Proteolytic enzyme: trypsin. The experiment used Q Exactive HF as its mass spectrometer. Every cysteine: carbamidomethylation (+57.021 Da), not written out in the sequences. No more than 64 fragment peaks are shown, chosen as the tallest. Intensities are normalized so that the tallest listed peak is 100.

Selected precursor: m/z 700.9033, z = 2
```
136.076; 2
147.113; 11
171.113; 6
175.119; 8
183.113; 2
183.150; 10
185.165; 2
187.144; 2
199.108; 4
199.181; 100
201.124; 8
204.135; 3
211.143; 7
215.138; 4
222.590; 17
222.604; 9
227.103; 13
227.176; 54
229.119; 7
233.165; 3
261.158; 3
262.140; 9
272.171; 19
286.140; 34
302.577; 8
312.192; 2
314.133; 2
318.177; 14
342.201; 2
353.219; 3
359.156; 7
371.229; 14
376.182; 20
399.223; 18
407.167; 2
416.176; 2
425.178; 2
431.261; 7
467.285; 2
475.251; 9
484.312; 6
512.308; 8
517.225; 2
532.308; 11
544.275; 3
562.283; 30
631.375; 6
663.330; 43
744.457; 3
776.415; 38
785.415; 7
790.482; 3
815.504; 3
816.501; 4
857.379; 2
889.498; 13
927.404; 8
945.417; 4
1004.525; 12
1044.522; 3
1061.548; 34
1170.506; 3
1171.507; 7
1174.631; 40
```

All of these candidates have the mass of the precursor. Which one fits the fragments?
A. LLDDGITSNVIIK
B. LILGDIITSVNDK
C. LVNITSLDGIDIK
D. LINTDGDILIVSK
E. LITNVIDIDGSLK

Choose B, LILGDIITSVNDK. Tally of matched b and y ions: 4 for A, 13 for B, 1 for C, 3 for D and 3 for E.

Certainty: 99%
Interpreted peaks: 147.11 y1, 262.14 y2, 376.18 y3, 475.25 y4, 562.28 y5, 663.33 y6, 776.42 y7, 889.50 y8, 1004.53 y9, 1061.55 y10, 1174.63 y11, 227.18 b2, 512.31 b5, 359.16 y3-NH3, 544.28 y5-H2O, 1044.52 y10-NH3, 199.18 a2, 484.31 a5, 171.11 int LG, 187.14 int IT-CO, 201.12 int DI-CO, 215.14 int IT, 229.12 int DI, 286.14 int LGD, 342.20 int DII, 399.22 int ILGD, 416.18 int SVND